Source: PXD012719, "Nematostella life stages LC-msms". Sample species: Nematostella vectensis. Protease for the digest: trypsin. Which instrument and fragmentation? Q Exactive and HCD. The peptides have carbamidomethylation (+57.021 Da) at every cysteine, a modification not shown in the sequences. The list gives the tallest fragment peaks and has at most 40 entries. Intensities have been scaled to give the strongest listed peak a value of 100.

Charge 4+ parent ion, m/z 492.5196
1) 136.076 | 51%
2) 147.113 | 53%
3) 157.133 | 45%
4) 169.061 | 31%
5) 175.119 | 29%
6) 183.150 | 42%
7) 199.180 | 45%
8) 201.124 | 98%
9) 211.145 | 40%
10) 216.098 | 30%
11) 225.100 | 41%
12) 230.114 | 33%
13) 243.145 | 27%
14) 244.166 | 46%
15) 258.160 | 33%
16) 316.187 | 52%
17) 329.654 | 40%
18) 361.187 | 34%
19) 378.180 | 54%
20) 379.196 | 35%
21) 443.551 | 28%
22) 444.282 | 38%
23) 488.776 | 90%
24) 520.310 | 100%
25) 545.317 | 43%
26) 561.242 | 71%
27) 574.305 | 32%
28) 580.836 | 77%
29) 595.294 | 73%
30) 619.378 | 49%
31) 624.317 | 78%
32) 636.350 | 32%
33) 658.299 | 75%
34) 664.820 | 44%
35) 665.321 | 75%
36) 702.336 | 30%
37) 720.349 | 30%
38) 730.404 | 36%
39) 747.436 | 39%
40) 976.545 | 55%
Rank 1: NKFTTSQAITQQVGSTKK - 90%
Formula: C84H143N25O29; Calculated mass: 1966.0484 Da; Precursor error: +0.5 ppm; Intensity explained: 32%; Bonds covered: 8 of 17; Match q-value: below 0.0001; From protein: Protein CDV3 homolog (NEMVEDRAFT_v1g244991, A7SFV4); Location: 21-38; Organism: Nematostella vectensis
Interpreted peaks:
1) 136.076 | 51% <none>
2) 147.113 | 53% <y1>
3) 157.133 | 45% <none>
4) 169.061 | 31% <none>
5) 175.119 | 29% <none>
6) 183.150 | 42% <none>
7) 199.180 | 45% <none>
8) 201.124 | 98% <none>
9) 211.145 | 40% <none>
10) 216.098 | 30% <none>
11) 225.100 | 41% <none>
12) 230.114 | 33% <none>
13) 243.145 | 27% <b2>
14) 244.166 | 46% <none>
15) 258.160 | 33% <none>
16) 316.187 | 52% <none>
17) 329.654 | 40% <none>
18) 361.187 | 34% <none>
19) 378.180 | 54% <none>
20) 379.196 | 35% <none>
21) 443.551 | 28% <none>
22) 444.282 | 38% <none>
23) 488.776 | 90% <y9(2+)>
24) 520.310 | 100% <y5>
25) 545.317 | 43% <y10(2+)>
26) 561.242 | 71% <none>
27) 574.305 | 32% <b5-H2O>
28) 580.836 | 77% <y11(2+)>
29) 595.294 | 73% <none>
30) 619.378 | 49% <y6>
31) 624.317 | 78% <none>
32) 636.350 | 32% <y12-NH3(2+)>
33) 658.299 | 75% <none>
34) 664.820 | 44% <none>
35) 665.321 | 75% <none>
36) 702.336 | 30% <none>
37) 720.349 | 30% <none>
38) 730.404 | 36% <y7-NH3>
39) 747.436 | 39% <y7>
40) 976.545 | 55% <y9>